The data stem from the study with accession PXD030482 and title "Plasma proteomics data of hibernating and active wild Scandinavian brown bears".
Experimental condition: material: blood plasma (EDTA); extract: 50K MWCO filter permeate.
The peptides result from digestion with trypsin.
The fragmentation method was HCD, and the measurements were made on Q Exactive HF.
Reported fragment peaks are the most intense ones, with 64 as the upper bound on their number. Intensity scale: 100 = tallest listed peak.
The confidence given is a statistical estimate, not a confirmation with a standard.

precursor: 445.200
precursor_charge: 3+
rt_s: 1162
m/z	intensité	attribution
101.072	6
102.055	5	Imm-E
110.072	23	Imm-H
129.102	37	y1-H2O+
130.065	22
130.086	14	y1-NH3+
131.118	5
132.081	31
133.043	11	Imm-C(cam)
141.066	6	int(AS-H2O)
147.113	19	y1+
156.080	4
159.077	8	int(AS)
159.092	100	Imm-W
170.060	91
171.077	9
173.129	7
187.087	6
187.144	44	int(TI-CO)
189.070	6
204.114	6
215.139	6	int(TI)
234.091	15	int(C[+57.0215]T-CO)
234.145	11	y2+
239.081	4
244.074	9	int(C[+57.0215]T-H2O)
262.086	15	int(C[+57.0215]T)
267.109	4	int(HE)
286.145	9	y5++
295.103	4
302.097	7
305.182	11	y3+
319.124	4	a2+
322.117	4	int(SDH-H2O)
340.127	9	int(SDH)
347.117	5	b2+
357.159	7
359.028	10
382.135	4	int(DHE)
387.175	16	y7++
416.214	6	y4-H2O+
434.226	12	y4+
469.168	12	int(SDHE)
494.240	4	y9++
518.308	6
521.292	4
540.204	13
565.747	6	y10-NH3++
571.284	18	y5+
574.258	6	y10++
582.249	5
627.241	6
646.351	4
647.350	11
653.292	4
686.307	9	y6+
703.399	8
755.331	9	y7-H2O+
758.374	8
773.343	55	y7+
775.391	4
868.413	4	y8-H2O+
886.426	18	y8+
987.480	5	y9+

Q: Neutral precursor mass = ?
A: That works out to 1332.578 Da: (m/z − 1.00728) × 3.

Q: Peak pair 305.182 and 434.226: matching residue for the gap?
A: The interval measures 129.044 and matches glutamate (E), residue mass 129.043.

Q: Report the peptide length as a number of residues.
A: 11 residues long.

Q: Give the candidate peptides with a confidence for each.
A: WC[+57.0215]TISDHEASK 0.99

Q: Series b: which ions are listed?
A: b2.

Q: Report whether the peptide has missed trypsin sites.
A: Missed cleavages: none.

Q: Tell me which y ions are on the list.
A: y1, y2, y3, y4, y5, y6, y7, y8, y9 and y10.